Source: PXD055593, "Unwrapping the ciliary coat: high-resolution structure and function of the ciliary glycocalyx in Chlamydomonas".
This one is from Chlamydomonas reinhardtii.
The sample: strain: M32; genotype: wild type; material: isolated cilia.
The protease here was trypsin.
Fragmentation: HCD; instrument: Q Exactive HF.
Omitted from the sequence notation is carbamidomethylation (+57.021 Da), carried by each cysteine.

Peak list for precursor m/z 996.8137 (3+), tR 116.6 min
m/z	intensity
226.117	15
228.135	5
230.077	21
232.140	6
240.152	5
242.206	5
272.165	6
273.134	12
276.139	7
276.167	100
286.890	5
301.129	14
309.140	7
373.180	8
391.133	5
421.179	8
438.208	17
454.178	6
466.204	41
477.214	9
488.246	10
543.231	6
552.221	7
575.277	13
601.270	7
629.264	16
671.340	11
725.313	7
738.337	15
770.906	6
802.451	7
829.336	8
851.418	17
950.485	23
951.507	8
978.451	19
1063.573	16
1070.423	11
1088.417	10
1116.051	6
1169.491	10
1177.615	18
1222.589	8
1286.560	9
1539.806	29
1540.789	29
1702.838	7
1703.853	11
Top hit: DNVHYAEDGSVVYPAGHNIVLYSPDTR
Conf.: confident
Close rivals: none in contention
Modified residues: none; Elemental formula: C132H194N36O44; Precursor mass error: +4.8 ppm; Backbone bonds with an ion: 15 of 26; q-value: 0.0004; Protein: Uncharacterized protein (CHLRE_04g217914v5, A0A2K3DTF4); Protein positions: 20-46; Protein's organism: Chlamydomonas reinhardtii; Observed mass: 2987.419 Da
Fragment matches: 226.12 PAG internal, 228.14 NI internal, 230.08 b2, 273.13 HY-28 internal, 276.17 y2, 301.13 HY internal, 373.18 y3-18, 438.21 a4, 466.20 b4, 477.21 PAGHN internal, 488.25 y4, 575.28 y5, 601.27 a5, 629.26 b5, 725.31 b13^2, 738.34 y6, 829.34 b7, 851.42 y7, 950.49 y8, 1063.57 y9, 1070.42 b10-18, 1088.42 b10, 1169.49 b11-18, 1177.62 y10, 1286.56 b12, 1539.81 y14, 1702.84 y15, 1703.85 y15 iso1